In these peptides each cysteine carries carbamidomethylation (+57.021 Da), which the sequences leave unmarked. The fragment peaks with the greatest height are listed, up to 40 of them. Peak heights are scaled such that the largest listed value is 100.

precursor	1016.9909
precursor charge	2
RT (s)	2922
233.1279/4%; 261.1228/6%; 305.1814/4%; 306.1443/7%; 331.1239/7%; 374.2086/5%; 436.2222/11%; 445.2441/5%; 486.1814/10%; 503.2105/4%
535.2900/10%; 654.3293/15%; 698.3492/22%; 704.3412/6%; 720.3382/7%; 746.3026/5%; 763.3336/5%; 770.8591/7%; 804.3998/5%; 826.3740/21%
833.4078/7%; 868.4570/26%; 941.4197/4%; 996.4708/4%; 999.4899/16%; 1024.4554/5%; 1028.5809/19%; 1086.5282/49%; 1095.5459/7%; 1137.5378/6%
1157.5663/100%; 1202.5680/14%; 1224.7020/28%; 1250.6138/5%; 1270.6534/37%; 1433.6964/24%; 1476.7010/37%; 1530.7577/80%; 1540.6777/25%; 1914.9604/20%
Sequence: TASENPYIASMGIYVMSAK (99%)
Modified residues: none; Calculated monoisotopic mass: 2031.9645 Da; Matched intensity: 63%; Backbone bonds with an ion: 11 of 18; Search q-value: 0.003; Neutral mass: 2031.967 Da; Specificity: one end was not made by the enzyme; Order not shown by the fragments: T1-N5, G12-I13, S17-K19
Ions assigned: 305.18 (y3) | 436.22 (y4) | 535.29 (y5) | 698.35 (y6) | 868.46 (y8) | 999.49 (y9) | 1086.53 (y10) | 1157.57 (y11) | 1270.65 (y12) | 1433.70 (y13) | 1530.76 (y14) | 503.21 (b5) | 763.33 (b7) | 486.18 (b5-NH3) | 746.30 (b7-NH3) | 233.13 (internal PY-CO) | 261.12 (internal PY) | 331.12 (internal SEN) | 374.21 (internal PYI) | 445.24 (internal PYIA)

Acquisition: The sample comes from Polytomella sp. SAG 198.80. The proteins had been digested by trypsin. The mass spectrometer was Q Exactive HF.